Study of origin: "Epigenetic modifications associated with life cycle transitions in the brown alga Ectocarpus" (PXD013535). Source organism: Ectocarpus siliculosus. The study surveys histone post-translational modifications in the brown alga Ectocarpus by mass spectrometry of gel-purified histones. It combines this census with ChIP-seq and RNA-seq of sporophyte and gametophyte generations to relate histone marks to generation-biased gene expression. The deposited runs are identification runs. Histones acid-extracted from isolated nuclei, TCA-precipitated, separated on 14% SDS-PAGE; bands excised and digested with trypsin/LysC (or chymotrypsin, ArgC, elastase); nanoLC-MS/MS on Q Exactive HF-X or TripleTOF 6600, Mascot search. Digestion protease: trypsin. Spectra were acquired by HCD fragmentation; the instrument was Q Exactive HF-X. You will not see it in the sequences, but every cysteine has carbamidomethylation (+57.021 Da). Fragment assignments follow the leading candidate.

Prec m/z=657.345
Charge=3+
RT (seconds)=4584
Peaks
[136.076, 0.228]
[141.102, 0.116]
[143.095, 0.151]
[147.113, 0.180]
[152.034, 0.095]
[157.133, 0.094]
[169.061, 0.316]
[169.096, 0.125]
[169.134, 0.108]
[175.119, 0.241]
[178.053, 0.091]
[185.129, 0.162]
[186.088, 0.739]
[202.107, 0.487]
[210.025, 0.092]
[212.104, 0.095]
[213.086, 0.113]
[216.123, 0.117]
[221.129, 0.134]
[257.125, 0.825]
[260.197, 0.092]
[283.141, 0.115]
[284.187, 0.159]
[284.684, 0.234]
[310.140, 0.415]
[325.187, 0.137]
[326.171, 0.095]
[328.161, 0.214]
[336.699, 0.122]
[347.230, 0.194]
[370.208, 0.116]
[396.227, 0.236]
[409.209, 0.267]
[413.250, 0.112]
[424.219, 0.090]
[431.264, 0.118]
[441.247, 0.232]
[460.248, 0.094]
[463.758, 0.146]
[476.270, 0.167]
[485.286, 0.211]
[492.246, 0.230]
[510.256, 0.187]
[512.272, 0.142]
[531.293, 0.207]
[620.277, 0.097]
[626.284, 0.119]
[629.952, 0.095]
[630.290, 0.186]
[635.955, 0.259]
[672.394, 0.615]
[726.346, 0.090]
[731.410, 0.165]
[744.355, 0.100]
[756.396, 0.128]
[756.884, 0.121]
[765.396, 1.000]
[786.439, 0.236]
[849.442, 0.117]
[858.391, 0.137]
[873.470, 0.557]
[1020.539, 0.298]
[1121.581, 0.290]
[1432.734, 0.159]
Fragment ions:
147.113: y1
260.197: y2
347.230: y3
476.270: y4
672.394: y6
336.699: y6^2+
786.439: y7
873.470: y8
1020.539: y9
1121.581: y10
1432.734: y13
765.396: y14^2+
186.088: b2
257.125: b3
370.208: b4
441.247: b5
849.442: b9
756.396: y14-18^2+
756.884: y14-17^2+
169.061: b2-17
424.219: b5-17
413.250: a5
141.102: int. AP-28
157.133: int. AL-28
169.096: int. AP
185.129: int. AL
212.104: int. NP
213.086: int. PD
310.140: int. PPD
326.171: int. PVE
409.209: int. PPDV
510.256: int. PPDVT
ID: GQALAPPDVTFSNPVESLK
Reliability: high
Alternative assignments: -
Mods: none; Theoretical neutral mass: 1969.0157 Da; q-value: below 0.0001; Protein: Geranylgeranyl diphosphate reductase, chloroplastic (GGR, D7FRX5); Protein positions: 454-472; Species: Ectocarpus siliculosus; Measured neutral mass: 1969.013 Da